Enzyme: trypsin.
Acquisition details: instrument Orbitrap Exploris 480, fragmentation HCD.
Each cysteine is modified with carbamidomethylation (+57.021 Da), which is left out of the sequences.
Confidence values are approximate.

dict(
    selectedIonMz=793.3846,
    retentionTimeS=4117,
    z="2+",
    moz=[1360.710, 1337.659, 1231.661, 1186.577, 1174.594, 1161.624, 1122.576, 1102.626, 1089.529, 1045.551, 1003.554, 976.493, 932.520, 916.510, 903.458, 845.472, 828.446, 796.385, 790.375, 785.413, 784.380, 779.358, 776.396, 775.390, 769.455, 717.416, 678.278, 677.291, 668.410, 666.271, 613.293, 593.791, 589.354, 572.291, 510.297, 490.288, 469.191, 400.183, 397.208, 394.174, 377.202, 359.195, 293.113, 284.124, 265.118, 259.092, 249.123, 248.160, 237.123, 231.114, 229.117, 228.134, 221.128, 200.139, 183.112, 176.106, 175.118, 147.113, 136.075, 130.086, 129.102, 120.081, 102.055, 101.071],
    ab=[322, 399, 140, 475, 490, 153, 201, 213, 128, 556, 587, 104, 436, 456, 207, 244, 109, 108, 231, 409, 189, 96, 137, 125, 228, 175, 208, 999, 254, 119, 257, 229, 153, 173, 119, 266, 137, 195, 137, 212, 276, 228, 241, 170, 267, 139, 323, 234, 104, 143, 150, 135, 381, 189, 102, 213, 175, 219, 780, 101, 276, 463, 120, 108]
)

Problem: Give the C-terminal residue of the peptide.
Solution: K = lysine.

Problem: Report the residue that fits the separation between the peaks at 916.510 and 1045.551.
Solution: The interval measures 129.041 and matches glutamate (E), residue mass 129.043.

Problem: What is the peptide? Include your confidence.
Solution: FTYEEAQQVIETK
Confidence: 90%

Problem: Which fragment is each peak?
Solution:
101.07	imm(Q)
102.06	imm(E)
120.08	imm(F)
129.10	y1-H2O
130.09	y1-NH3
136.08	imm(Y)
147.11	y1
200.14	QV-CO internal
221.13	a2
228.13	QV internal
231.11	b2-H2O
237.12	TY-CO internal
248.16	y2
249.12	b2
259.09	EE internal
265.12	TY internal
293.11	YE internal
359.20	y3-H2O
377.20	y3
394.17	b3-H2O
490.29	y4
589.35	y5
717.42	y6
784.38	prec-H2O++
828.45	y7-NH3
845.47	y7
916.51	y8
1045.55	y9
1174.59	y10
1337.66	y11

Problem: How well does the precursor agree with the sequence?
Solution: Calculation gives m/z 793.3909, hence an error of -7.9 ppm.

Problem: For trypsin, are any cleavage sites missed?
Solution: No missed cleavages.

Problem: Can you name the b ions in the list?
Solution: b2.

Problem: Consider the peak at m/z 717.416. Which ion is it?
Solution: m/z 717.416 is labelled y6, which refers to the last 6 residues (QVIETK), charge 1+.